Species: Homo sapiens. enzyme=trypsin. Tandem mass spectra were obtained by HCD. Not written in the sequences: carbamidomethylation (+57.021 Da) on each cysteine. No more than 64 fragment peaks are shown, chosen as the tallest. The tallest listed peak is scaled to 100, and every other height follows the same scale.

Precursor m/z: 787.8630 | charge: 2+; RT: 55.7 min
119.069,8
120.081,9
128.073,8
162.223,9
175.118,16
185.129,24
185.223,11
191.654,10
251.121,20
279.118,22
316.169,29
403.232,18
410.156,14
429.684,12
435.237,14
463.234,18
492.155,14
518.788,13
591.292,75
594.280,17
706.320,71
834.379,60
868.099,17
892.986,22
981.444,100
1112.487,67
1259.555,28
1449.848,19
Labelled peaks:
981.444 → y8
591.292 → y5
706.320 → y6
1112.487 → y9
834.379 → y7
316.169 → b3
1259.555 → y10
185.129 → b2
279.118 → internal-MF
251.121 → internal-MF-CO
403.232 → y3
463.234 → b4
594.280 → b5
175.118 → y1
410.156 → internal-MFM
120.081 → imm F
Candidates, best first:
1) LAMFMFQDGMLDR (firm, 99%)
Calculated monoisotopic mass: 1573.7091 Da; Mass error: +1.5 ppm; Cleavages seen: 9 of 12; Protein match: Mediator of RNA polymerase II transcription subunit 12 (MED12, Q93074); Protein positions: 239-251; Organism: Homo sapiens; Precursor neutral mass: 1573.711 Da